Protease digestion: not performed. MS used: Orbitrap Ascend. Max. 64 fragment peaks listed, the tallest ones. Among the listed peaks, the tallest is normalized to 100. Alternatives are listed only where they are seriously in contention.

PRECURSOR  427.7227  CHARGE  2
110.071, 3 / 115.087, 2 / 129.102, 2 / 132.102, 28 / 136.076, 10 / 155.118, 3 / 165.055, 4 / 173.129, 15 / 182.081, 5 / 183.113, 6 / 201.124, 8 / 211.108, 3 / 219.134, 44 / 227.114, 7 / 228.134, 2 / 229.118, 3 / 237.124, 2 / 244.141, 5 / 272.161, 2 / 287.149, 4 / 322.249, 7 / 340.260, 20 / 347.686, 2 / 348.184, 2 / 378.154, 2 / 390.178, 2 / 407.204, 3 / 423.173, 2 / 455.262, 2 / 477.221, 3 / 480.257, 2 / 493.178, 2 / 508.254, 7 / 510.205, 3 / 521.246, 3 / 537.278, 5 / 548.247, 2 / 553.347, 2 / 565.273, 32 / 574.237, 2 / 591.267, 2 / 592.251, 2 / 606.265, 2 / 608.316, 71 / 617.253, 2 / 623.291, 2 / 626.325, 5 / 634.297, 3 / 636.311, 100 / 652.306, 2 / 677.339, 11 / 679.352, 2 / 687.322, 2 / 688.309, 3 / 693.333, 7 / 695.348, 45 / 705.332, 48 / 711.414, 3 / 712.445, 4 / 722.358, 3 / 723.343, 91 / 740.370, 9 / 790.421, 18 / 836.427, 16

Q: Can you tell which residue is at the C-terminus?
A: Residue: leucine or isoleucine (L/I).

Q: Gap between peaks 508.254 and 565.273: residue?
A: Taking the difference yields 57.019, in agreement with glycine (G), residue mass 57.021.

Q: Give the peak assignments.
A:
  132.102 y1 +L
  219.134 y2 +S
  244.141 b2 +SR
  407.204 b3 +Y
  508.254 b4 +T
  565.273 b5 +G
  636.311 b6 +A
  723.343 b7 +S
  201.124 y2-18
  272.161 y3-18
  227.114 b2-17
  390.178 b3-17
  548.247 b5-17
  705.332 b7-18
  480.257 a4
  537.278 a5
  608.316 a6
  695.348 a7
  136.076 imm. Y

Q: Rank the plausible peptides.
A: SRYTGASL 0.99

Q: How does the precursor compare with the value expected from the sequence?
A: The computed m/z is 427.7220; the error is therefore +1.7 ppm.

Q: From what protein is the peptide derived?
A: Histone deacetylase 3 (HDAC3, O15379), residues 105 to 112.

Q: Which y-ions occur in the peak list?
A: y1 and y2.

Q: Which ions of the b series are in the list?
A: b2, b3, b4, b5, b6 and b7.